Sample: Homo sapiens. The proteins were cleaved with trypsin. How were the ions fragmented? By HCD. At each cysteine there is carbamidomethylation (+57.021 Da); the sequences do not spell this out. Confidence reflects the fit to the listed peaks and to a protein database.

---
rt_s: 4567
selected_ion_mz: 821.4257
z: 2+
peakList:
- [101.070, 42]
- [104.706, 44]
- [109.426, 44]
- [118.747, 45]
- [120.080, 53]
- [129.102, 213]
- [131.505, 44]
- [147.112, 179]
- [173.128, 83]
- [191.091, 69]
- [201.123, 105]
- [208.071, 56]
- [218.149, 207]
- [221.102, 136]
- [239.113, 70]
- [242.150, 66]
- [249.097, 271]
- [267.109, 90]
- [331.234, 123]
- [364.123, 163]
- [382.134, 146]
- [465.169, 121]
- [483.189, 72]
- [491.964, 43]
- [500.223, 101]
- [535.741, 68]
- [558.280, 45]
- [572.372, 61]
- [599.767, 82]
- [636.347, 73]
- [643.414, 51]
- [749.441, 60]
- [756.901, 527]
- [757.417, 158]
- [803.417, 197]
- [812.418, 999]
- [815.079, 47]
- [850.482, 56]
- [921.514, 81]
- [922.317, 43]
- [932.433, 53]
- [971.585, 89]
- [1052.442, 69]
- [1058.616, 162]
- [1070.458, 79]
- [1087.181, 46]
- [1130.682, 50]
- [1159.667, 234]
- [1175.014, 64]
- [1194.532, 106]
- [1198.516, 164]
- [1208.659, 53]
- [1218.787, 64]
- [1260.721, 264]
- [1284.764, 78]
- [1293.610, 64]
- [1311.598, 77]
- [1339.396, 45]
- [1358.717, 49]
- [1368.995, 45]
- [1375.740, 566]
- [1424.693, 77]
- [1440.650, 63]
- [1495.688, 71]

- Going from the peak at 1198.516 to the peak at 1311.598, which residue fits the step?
  The spacing of 113.082 matches leucine or isoleucine (L/I), whose residue mass is 113.084.

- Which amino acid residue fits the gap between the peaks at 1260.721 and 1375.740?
  Subtraction gives 115.019, which matches the residue mass of aspartate (D) (115.027).

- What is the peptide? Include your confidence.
  (+42.01)-SHDTTSNTLAQLLAK [very high, 99%]

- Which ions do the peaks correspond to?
  147.112 = y1, 218.149 = y2, 331.234 = y3, 572.372 = y5, 643.414 = y6, 971.585 = y9, 1058.616 = y10, 1159.667 = y11, 1260.721 = y12, 1375.740 = y13, 756.901 = y14^2, 267.109 = b2, 382.134 = b3, 483.189 = b4, 500.223 = b9^2, 1070.458 = b10, 535.741 = b10^2, 1198.516 = b11, 599.767 = b11^2, 1311.598 = b12, 1424.693 = b13, 129.102 = y1-H2O, 201.123 = y2-NH3, 1358.717 = y13-NH3, 249.097 = b2-H2O, 364.123 = b3-H2O, 465.169 = b4-H2O, 1293.610 = b12-H2O, 239.113 = a2, 812.418 = precursor-H2O^2, 242.150 = int(QL), 101.070 = imm. Q

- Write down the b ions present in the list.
  b2, b3, b4, b9, b10, b11, b12 and b13.

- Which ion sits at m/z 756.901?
  The peak at m/z 756.901 comes from y14^2, that is, the last 14 residues (HDTTSNTLAQLLAK), charge 2+.

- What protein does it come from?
  Caveolae-associated protein 3 (CAVIN3, Q969G5), residues 70 to 84.

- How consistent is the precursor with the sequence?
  -0.1 ppm, based on a calculated m/z of 821.4258.